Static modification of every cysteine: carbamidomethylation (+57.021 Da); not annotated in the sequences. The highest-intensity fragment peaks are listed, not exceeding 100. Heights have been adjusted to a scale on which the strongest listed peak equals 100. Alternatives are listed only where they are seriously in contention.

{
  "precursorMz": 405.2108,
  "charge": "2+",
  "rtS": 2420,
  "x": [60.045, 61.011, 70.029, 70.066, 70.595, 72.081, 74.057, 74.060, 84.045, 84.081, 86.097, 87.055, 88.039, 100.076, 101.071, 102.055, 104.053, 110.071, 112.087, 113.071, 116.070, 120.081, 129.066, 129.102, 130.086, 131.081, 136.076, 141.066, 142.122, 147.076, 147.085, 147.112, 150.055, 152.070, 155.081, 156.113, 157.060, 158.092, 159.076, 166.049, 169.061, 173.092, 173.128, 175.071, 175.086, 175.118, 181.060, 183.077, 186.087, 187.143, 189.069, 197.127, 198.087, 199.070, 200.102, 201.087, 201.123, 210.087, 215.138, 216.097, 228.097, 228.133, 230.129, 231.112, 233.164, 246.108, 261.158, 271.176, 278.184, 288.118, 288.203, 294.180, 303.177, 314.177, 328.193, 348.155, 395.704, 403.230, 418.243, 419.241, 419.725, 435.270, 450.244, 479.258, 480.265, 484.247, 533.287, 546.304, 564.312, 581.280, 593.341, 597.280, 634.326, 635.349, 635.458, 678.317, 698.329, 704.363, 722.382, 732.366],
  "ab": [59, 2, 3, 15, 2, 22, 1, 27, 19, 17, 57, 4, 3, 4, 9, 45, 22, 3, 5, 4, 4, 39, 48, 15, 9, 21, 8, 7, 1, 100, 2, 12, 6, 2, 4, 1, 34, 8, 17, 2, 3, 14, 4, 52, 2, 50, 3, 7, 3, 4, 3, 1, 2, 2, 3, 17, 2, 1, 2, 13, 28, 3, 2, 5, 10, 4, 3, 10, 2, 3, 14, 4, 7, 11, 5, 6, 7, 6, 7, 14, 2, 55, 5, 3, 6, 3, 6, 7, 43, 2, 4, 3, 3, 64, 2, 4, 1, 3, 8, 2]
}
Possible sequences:
1) SSAEFLR: 99%
Modified residues: none
Molecular formula: C35H56N10O12
Calculated monoisotopic mass: 808.4079 Da
Share of listed intensity explained: 66%
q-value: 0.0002
Protein match: Uncharacterized protein YLR257W (YLR257W, Q06146)
Position in protein: 229-235
Organism: Saccharomyces cerevisiae
Observed mass: 808.407 Da
Fragment annotation:
ion	m/z
a2	147.08
y5	635.35
a1	60.05
imm L/I	86.10
y3	435.27
b2	175.07
y1	175.12
imm E	102.06
y4	564.31
imm F	120.08
b2-H2O	157.06
b3-H2O	228.10
internal SA-CO	131.08
imm E-H2O	84.05
internal SA	159.08
internal AE	201.09
y2	288.20
internal AE-CO	173.09
internal FL-CO	233.16
y2-NH3	271.18
y6	722.38
y1-NH3	158.09
y3-NH3	418.24
y4-H2O	546.30
internal AE-H2O	183.08
internal SA-H2O	141.07
internal AEF	348.16
imm R-NH3	112.09
b3	246.11
internal FL	261.16
internal SAE	288.12

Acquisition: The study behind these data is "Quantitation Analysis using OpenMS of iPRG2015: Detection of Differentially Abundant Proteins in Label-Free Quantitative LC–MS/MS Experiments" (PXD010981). In terms of species, the sample is from Saccharomyces cerevisiae. Benchmark study testing how statistical analysis affects the detection of differentially abundant proteins in label-free LC-MS/MS. Four samples with a constant yeast tryptic digest background were spiked with six proteins at different known amounts, and each sample was analysed in three acquisitions. This project holds the OpenMS analysis exported to mzTab. Conditions of this sample: strain: S288c (ATCC 204508); material: tryptic digest of whole cells with spiked-in protein digests; spike-in mixture: sample 1. Protein digestion was performed with trypsin. Recorded with HCD fragmentation (instrument: Q Exactive).